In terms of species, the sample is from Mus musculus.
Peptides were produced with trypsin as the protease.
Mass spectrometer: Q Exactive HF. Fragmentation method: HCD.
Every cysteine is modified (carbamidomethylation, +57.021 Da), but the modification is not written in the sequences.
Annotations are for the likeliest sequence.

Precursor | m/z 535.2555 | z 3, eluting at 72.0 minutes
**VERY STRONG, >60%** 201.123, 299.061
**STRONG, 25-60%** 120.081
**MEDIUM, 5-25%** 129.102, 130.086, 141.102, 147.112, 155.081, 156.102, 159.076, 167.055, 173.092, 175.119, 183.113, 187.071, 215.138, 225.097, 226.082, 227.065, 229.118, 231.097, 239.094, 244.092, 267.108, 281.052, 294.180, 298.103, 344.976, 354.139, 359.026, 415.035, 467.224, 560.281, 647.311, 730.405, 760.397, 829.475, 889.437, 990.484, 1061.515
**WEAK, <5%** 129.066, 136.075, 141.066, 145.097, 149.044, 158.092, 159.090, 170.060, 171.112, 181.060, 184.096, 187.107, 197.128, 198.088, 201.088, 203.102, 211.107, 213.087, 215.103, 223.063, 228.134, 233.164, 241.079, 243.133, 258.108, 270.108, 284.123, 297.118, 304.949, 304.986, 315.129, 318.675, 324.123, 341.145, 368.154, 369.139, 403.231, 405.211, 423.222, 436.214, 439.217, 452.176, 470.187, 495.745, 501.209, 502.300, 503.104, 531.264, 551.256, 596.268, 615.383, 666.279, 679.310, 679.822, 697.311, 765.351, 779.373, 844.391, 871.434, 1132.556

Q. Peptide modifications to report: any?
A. The answer is no.

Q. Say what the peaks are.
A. 120.081 is immonium F; 129.102 is y1-H2O; 130.086 is y1-NH3; 147.112 is y1; 201.123 is a2; 211.107 is b2-H2O; 229.118 is b2; 258.108 is DAA internal; 294.180 is y2; 315.129 is QDA internal; 354.139 is SHE internal; 405.211 is y3-H2O; 423.222 is y3; 436.214 is y7-H2O^2+; 467.224 is ELSH internal; 495.745 is y8^2+; 501.209 is SHEF internal; 531.264 is y9^2+; 560.281 is y4; 596.268 is b6-H2O; 647.311 is y5; 697.311 is b7-H2O; 760.397 is y6; 871.434 is y7-H2O; 889.437 is y7; 990.484 is y8; 1061.515 is y9; 1132.556 is y10

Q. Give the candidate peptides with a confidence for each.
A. DLQDAATELSHEFK
Est. probability: 0.99

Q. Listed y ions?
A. y1, y2, y3, y4, y5, y6, y7, y8, y9 and y10.

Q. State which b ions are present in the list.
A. b2.

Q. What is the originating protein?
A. FYVE and coiled-coil domain-containing protein 1 (Fyco1, Q8VDC1), residues 16 to 29.